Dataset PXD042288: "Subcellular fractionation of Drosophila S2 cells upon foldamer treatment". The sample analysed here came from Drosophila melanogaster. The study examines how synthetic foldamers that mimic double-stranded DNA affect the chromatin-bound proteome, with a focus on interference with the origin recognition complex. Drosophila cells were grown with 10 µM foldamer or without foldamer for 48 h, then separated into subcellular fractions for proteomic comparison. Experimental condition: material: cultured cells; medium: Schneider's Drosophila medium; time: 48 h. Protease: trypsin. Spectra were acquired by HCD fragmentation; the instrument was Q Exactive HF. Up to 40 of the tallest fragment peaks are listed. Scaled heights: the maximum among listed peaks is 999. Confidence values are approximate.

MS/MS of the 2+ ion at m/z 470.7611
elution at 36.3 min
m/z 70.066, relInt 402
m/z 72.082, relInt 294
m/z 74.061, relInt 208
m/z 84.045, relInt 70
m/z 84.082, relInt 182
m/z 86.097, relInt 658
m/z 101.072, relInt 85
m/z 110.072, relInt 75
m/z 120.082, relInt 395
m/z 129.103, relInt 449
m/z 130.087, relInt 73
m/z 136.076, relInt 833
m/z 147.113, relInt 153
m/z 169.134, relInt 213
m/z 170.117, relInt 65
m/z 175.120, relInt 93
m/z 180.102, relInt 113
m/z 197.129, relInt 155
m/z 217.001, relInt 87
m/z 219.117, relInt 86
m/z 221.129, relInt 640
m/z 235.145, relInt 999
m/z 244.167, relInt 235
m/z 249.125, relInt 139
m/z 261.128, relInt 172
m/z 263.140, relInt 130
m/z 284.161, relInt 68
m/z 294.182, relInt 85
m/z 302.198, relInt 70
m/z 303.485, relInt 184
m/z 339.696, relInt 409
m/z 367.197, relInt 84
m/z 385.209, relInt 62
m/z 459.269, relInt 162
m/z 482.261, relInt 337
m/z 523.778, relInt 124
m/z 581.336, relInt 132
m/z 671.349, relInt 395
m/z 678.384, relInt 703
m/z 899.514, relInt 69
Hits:
1) YVPVSTFK (prob. 0.99)
Formula: C46H69N9O12 | Calculated mass: 939.5066 Da | Precursor error: +1.1 ppm | Share of listed intensity explained: 71% | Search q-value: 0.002 | Protein: Large ribosomal subunit protein eL31 (RpL31, Q9V597) | Position in protein: 105-112 | Taxon: Drosophila melanogaster | Stretches of unproven order: Y1-V2, S5-T6
Fragment matches: Imm-P (70.066), Imm-V (72.082), Imm-T (74.061), Imm-K-NH3 (84.082), Imm-F (120.082), y1-H2O (129.103), y1-NH3 (130.087), Imm-Y (136.076), y1 (147.113), int VP-CO (169.134), int VP (197.129), int TF-CO (221.129), a2 (235.145), int TF (249.125), b2 (263.140), int PVS (284.161), y2 (294.182), y6²⁺ (339.696), int PVST (385.209), y4 (482.261), y5 (581.336), y6 (678.384)